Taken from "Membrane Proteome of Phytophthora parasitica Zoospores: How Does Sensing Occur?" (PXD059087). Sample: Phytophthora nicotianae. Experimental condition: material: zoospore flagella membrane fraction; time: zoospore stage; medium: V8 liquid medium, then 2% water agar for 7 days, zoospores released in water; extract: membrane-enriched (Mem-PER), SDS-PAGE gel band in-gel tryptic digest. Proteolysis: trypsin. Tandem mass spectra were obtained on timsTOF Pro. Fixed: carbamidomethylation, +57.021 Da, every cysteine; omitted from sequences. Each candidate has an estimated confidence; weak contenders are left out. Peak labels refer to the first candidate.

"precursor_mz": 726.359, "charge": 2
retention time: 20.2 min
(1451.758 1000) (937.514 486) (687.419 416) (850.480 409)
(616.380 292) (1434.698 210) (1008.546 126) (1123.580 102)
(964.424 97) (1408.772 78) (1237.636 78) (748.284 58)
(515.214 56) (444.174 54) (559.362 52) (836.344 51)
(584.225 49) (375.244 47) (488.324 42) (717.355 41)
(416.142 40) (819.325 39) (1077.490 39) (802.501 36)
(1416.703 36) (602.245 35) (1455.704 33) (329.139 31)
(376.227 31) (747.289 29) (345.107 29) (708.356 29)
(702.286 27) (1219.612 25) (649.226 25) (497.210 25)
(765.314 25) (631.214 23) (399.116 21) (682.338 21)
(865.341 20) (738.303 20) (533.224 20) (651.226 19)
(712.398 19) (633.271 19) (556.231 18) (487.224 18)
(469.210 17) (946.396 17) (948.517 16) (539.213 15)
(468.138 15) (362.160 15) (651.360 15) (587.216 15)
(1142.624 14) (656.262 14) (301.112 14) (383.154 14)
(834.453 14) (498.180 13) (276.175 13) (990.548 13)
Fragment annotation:
ion	m/z
internal DND	345.11
internal DNDA	416.14
b4	444.17
y4	488.32
b5-NH3	498.18
b5	515.21
y5	559.36
b6-H2O	584.23
b6	602.25
y6	616.38
y7	687.42
parent-H2O^2	717.36
b7-H2O	747.29
b7-NH3	748.28
b7	765.31
b8-NH3	819.33
b8	836.34
y8	850.48
y9	937.51
b10-H2O	946.40
y10-H2O	990.55
y10	1008.55
b11	1077.49
y11	1123.58
y12-H2O	1219.61
y12	1237.64
Best candidate: VDNDASYAGAIVTR (99%)
Formula: C61H98N18O23 | Share of listed intensity explained: 55% | Observed mass: 1450.703 Da